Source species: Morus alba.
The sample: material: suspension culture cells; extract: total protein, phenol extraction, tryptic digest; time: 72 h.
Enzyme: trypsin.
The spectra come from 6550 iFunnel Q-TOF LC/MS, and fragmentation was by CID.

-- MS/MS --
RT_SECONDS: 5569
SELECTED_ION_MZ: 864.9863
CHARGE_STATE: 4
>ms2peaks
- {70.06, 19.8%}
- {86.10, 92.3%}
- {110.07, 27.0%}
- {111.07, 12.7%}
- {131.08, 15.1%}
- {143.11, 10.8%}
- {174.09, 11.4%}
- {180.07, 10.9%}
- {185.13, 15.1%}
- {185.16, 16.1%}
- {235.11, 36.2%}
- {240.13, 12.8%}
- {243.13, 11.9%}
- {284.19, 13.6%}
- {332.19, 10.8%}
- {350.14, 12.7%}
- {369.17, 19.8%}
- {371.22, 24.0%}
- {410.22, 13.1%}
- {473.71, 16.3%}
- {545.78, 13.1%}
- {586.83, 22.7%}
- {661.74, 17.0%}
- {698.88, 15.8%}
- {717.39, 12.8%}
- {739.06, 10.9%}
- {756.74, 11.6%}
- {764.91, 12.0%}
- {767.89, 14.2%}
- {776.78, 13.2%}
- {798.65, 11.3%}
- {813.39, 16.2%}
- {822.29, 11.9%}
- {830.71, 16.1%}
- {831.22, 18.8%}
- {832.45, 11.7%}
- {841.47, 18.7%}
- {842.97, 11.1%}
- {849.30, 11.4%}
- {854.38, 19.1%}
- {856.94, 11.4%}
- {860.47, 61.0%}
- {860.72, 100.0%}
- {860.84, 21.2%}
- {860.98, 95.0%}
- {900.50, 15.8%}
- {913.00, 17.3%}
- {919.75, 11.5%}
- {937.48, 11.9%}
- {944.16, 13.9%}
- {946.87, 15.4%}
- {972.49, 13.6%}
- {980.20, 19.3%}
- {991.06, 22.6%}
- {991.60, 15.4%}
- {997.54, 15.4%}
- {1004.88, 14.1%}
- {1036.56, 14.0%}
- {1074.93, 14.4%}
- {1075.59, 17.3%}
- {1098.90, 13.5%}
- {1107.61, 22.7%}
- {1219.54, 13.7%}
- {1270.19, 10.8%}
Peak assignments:
860.72 parent-NH3^4
860.98 parent-NH3^4+i
86.10 imm(L/I)
860.47 parent-H2O^4
235.11 b2
110.07 imm(H)
371.22 internal AVTV
70.06 imm(P)
841.47 y17^2
830.71 y34^4
131.08 y2^2
1074.93 y33^3
767.89 b16^2
1004.88 b31^3
776.78 b24^3
410.22 b8^2
350.14 b3
756.74 y23^3
739.06 b23^3
332.19 y3
Match: HPDAVTVVTGIVGC[Carbamidomethyl]AGLKPTVAAIEAGKDIALANK [0.90]
Modified residues: carbamidomethylation on C14; Monoisotopic mass: 3455.8810 Da; Intensity explained: 49%; Bonds covered: 12 of 34; Residues whose order the peaks leave open: A4-V8, T9-V12, G13-G16, L17-K18, P19-A23, E25-A31, N34-K35